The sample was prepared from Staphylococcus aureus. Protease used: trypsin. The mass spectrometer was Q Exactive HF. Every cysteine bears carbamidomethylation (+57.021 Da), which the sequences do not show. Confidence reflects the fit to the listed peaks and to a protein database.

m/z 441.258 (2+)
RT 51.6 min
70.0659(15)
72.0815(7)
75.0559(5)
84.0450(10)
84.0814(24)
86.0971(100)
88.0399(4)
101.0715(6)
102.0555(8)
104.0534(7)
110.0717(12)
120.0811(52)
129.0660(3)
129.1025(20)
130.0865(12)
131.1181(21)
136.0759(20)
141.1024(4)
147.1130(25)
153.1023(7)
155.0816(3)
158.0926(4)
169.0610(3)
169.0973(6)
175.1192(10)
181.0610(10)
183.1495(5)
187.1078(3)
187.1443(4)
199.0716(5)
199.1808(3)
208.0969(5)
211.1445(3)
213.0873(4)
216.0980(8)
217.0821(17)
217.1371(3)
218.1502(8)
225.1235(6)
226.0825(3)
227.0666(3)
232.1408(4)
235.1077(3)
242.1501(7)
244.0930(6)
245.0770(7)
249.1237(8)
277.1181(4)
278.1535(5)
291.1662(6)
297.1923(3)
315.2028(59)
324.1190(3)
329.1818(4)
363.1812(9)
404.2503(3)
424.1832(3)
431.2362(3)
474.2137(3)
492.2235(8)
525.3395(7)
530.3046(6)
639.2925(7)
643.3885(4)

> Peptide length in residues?
Peptide length = 8 residues.

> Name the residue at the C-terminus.
K, that is, lysine.

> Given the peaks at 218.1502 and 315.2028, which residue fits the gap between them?
Gap of 97.0526 observed, consistent with residue mass 97.0528 for proline (P).

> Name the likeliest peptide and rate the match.
1) LQDPIPAK [0.99]

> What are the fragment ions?
86.0971 (L/I immonium); 315.2028 (y3); 147.1130 (y1); 84.0814 (K-NH3 immonium); 129.1025 (y1-H2O); 70.0659 (P immonium); 130.0865 (y1-NH3); 84.0450 (Q-NH3 immonium); 218.1502 (y2); 242.1501 (b2); 525.3395 (y5); 101.0715 (Q immonium); 225.1235 (b2-NH3); 88.0399 (D immonium); 329.1818 (a3); 297.1923 (y3-H2O)

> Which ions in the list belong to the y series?
y1, y2, y3 and y5.

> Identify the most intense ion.
The ion L/I immonium accounts for m/z 86.0971: the immonium ion of leucine or isoleucine.

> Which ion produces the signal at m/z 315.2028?
The annotation at m/z 315.2028 is y3, which stands for the last 3 residues (PAK), charge 1+.

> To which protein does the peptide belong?
Penicillin binding protein 2 (pbp2, A0A6F8Z5L1), residues 69 to 76; the same sequence is also encoded elsewhere (other genes: 13).